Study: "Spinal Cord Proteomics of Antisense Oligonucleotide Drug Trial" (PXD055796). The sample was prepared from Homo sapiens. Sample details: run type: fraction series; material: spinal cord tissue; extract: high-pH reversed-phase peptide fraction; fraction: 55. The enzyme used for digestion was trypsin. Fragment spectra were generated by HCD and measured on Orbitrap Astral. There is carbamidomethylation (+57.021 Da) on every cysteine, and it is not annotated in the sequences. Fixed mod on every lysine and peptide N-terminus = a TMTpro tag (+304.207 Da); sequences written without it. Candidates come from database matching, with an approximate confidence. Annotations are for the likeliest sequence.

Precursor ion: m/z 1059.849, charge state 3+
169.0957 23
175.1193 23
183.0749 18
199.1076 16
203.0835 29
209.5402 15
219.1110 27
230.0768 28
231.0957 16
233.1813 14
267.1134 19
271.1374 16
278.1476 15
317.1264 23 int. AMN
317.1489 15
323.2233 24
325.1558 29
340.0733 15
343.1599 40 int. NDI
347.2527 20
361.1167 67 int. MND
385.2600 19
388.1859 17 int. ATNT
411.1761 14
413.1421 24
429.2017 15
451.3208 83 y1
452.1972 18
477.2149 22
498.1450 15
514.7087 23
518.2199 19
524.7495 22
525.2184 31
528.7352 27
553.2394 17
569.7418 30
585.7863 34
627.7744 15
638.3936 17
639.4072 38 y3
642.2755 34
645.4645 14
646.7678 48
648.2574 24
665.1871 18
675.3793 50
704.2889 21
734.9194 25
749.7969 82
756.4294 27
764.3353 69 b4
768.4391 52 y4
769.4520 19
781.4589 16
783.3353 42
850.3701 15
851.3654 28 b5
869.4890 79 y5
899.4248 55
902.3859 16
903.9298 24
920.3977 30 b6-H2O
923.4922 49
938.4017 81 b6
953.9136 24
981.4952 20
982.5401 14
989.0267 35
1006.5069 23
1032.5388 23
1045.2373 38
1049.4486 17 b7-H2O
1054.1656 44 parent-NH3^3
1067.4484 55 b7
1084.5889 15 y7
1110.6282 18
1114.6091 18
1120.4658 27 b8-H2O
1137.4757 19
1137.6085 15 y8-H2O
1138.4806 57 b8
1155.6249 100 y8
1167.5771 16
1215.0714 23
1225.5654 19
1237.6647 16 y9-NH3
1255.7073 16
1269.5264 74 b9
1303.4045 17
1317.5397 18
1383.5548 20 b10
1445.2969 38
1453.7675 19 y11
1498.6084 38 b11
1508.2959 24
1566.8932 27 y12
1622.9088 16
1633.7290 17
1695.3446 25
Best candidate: NDDDSSEAMNDILAQVATNTETSK, near certain, 99%
Modifications: only the fixed ones; Molecular formula: C117[13C]14H215N31[15N]4O53S; Calculated monoisotopic mass: 3176.5276 Da; Share of listed intensity explained: 39%; Bonds covered: 16 of 23; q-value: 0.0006; From protein: AP-1 complex subunit gamma-1 (AP1G1, O43747); Protein positions: 259-282; Species: Homo sapiens; Precursor neutral mass: 3176.525 Da; Residues the ladder does not order: N1-D4, A14-V16, T18-N19, T22-S23